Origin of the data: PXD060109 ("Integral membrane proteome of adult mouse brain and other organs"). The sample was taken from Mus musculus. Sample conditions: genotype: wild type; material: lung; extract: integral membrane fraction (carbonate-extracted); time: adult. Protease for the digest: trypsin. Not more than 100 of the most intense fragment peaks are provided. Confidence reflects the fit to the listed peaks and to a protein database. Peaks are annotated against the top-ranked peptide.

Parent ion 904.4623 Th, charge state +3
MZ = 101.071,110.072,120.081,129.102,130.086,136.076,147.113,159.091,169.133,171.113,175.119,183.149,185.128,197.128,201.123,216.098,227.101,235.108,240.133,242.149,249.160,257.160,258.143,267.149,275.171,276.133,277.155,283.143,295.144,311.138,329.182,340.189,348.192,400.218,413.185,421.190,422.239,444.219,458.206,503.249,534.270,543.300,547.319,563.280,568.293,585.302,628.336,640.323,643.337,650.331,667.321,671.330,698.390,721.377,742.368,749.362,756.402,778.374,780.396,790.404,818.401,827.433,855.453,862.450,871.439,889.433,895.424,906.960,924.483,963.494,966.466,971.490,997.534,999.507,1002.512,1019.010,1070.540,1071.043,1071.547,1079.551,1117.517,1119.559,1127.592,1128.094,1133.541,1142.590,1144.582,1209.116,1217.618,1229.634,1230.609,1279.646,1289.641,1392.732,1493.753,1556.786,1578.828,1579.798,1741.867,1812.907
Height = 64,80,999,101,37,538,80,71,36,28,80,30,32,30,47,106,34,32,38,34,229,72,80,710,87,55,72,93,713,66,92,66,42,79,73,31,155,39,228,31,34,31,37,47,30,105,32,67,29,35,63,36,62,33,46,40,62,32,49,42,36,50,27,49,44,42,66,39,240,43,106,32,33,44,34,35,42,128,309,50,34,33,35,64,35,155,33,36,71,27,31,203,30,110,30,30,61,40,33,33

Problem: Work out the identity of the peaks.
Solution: y1 at 147.113, y2 at 275.171, y3 at 422.239, y4 at 585.302, y5 at 698.390, y6 at 827.433, y7 at 924.483, y8 at 1071.547, y9 at 1142.590, y10 at 1279.646, y10 2+ at 640.323, y11 at 1392.732, y12 at 1578.828, y13 at 1741.867, y13 2+ at 871.439, y14 at 1812.907, y14 2+ at 906.960, y15 2+ at 963.494, y17 2+ at 1071.043, y18 2+ at 1127.592, y19 2+ at 1209.116, b2 at 295.144, b3 at 458.206, y1-H2O at 129.102, y1-NH3 at 130.086, y2-H2O at 257.160, y2-NH3 at 258.143, y9-NH3 2+ at 563.280, y16-NH3 2+ at 1019.010, a2 at 267.149, internal LA at 185.128, internal IS at 201.123, internal SQ at 216.098, internal PE at 227.101, internal AY at 235.108, internal QL at 242.149, internal YI-CO at 249.160, internal FQ at 276.133, internal YI at 277.155, internal FY-CO at 283.143, internal FY at 311.138, internal ISQ at 329.182, internal PEL at 340.189, internal LAY at 348.192, internal SQLA at 400.218, internal AYW at 421.190, internal PELY at 503.249, internal LAYW at 534.270, internal PELYFQ at 778.374, immonium Q at 101.071, immonium H at 110.072, immonium F at 120.081, immonium Y at 136.076, immonium W at 159.091, y18 2+ isotope at 1128.094

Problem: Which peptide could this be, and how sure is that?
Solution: {"FFYISQLAYWLHAFPELYFQK": "99%"}

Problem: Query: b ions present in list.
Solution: b2 and b3.

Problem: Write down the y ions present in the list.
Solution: y1, y2, y3, y4, y5, y6, y7, y8, y9, y10, y11, y12, y13, y14, y15, y17, y18 and y19.